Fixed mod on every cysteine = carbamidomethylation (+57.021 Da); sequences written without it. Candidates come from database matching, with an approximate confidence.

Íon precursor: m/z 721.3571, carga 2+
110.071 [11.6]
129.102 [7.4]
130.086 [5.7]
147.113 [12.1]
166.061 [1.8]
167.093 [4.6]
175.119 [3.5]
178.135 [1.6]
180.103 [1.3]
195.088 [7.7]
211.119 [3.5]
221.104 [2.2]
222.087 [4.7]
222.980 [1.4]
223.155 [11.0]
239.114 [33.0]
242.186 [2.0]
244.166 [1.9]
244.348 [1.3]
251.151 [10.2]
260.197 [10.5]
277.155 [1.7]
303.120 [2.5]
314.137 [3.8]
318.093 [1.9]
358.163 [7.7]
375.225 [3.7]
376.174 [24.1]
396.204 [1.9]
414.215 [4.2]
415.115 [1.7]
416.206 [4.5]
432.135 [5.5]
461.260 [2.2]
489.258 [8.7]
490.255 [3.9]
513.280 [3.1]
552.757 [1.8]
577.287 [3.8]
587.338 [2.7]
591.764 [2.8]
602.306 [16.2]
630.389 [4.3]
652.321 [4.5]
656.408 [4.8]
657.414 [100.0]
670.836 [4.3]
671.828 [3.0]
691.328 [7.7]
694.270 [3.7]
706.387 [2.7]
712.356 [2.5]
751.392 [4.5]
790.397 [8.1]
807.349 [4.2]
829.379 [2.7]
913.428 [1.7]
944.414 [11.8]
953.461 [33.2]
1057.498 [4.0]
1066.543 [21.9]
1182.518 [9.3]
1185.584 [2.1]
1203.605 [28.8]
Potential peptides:
  THHIYVNSDDIK, probability 0.99
Monoisotopic mass: 1440.6997 Da; Precursor error: -0.1 ppm; Share of listed intensity explained: 63%; Cleavages seen: 11 of 11; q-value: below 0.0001; Source protein: Pre-mRNA processing splicing factor PRP8 (PRP8, A0A125YYU2); Taxon: Toxoplasma gondii; Measured neutral mass: 1440.700 Da
Labelled peaks: 147.11 is y1 +K; 260.20 is y2 +I; 375.23 is y3 +D; 490.26 is y4 +D; 577.29 is y5 +S; 691.33 is y6 +N; 790.40 is y7 +V; 953.46 is y8 +Y; 1066.54 is y9 +I; 1203.61 is y10 +H; 602.31 is y10++; 670.84 is y11++ +H; 239.11 is b2 +TH; 376.17 is b3 +H; 489.26 is b4 +I; 652.32 is b5 +Y; 751.39 is b6 +V; 1182.52 is b10; 591.76 is b10++; 129.10 is y1-H2O; 130.09 is y1-NH3; 242.19 is y2-H2O; 1185.58 is y10-H2O; 221.10 is b2-H2O; 358.16 is b3-H2O; 211.12 is a2; 712.36 is precursor-H2O++; 223.16 is internal-HI-CO; 251.15 is internal-HI; 277.16 is internal-IY; 318.09 is internal-SDD; 414.22 is internal-HIY; 432.14 is internal-NSDD; 513.28 is internal-HIYV; 110.07 is immonium H

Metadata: Sample source (organism): Toxoplasma gondii ME49. Recorded for this sample: strain: ME49; extract: in-gel tryptic digest. Peptides were generated by digestion with trypsin. Recorded on Orbitrap Eclipse.